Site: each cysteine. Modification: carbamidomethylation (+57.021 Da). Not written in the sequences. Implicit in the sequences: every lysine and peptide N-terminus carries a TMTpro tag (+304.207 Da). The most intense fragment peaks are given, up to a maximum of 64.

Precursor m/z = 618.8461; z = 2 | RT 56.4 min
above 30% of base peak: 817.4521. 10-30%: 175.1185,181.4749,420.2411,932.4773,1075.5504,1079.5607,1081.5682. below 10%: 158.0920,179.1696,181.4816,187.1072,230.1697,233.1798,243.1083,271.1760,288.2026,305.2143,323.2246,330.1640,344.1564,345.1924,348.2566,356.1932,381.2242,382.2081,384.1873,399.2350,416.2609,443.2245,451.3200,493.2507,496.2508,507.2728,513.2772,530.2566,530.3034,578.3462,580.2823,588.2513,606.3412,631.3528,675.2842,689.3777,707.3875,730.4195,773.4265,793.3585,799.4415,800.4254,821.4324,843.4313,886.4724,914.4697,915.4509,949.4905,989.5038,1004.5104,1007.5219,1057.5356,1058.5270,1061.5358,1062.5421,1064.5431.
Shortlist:
- DSVTNQIR: 99%
Intensity explained: 55%
Cleavages seen: 7 of 7
From protein: Receptor-type tyrosine-protein phosphatase zeta (Ptprz1, B9EKR1)
Position in protein: 448-455
Species: Mus musculus
What each peak is: 158.0920 -> y1-NH3, 175.1185 -> y1, 187.1072 -> int. SV, 243.1083 -> int. NQ, 271.1760 -> y2-NH3, 288.2026 -> y2, 305.2143 -> tag ion, 344.1564 -> int. TNQ, 356.1932 -> int. NQI, 399.2350 -> y3-NH3, 416.2609 -> y3, 420.2411 -> b1, 443.2245 -> int. VTNQ, 507.2728 -> b2, 513.2772 -> y4-NH3, 530.3034 -> y4, 578.3462 -> a3, 606.3412 -> b3, 631.3528 -> y5, 689.3777 -> b4-H2O, 707.3875 -> b4, 730.4195 -> y6, 799.4415 -> y7-H2O, 800.4254 -> y7-NH3, 817.4521 -> y7, 821.4324 -> b5, 949.4905 -> b6

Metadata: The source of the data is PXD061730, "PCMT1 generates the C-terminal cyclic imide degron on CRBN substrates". Species in the dataset: Homo sapiens and Mus musculus. The digestion used trypsin. Fragment spectra were generated by HCD and measured on Orbitrap Eclipse.